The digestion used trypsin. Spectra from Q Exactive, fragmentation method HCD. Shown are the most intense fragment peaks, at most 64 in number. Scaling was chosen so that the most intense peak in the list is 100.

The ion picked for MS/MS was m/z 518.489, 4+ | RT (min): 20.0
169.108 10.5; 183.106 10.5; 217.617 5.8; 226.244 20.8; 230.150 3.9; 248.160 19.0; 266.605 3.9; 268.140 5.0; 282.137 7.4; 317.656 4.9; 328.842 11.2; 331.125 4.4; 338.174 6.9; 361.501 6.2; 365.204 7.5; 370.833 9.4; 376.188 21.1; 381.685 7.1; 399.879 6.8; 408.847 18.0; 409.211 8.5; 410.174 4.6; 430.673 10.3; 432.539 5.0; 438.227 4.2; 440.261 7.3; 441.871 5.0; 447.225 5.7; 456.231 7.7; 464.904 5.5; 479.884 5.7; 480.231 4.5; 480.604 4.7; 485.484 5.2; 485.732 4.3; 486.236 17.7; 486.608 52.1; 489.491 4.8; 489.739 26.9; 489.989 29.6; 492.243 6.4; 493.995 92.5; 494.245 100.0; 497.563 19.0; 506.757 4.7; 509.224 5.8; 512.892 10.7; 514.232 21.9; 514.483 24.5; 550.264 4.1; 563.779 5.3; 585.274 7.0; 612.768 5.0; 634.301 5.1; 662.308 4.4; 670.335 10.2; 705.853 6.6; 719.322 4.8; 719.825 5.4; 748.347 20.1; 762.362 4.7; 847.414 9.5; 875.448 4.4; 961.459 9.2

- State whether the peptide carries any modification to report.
  Yes. The peptide carries the following: phosphorylation on S4.

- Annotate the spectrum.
  b3²⁺: 183.106
b4-H3PO4²⁺: 217.617
y2-H2O: 230.150
y2: 248.160
b4²⁺: 266.605
b5-H3PO4²⁺: 282.137
y5²⁺: 317.656
b5²⁺: 331.125
b3: 365.204
b9³⁺: 370.833
b7-H3PO4²⁺: 381.685
b10³⁺: 408.847
b7²⁺: 430.673
b8-H3PO4²⁺: 438.227
b11³⁺: 441.871
y11³⁺: 447.225
b12³⁺: 479.884
parent-H3PO4⁴⁺: 493.995
parent-H3PO4⁴⁺ iso1: 494.245
b9-H3PO4²⁺: 506.757
parent-NH3⁴⁺: 514.232
parent-NH3⁴⁺ iso1: 514.483
b10-H3PO4²⁺: 563.779
b10²⁺: 612.768
y5: 634.301
y11²⁺: 670.335
y12²⁺: 705.853
b12²⁺: 719.322
b12²⁺ iso1: 719.825
y6: 748.347
b7-H3PO4: 762.362
y7: 847.414
b8-H3PO4: 875.448
y8: 961.459

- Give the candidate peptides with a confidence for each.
  1. RAHS(ph)EAQLHNVNQEETK [99%]

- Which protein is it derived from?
  Protein NLP1 (NLP1, Q8H111), residues 759 to 775 (shared; other genes: 4).

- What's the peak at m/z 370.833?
  That peak, m/z 370.833, is b9³⁺: the first 9 residues (RAHSEAQLH), charge 3+.

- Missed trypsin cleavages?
  The chain stayed uncut after R1, which makes 1.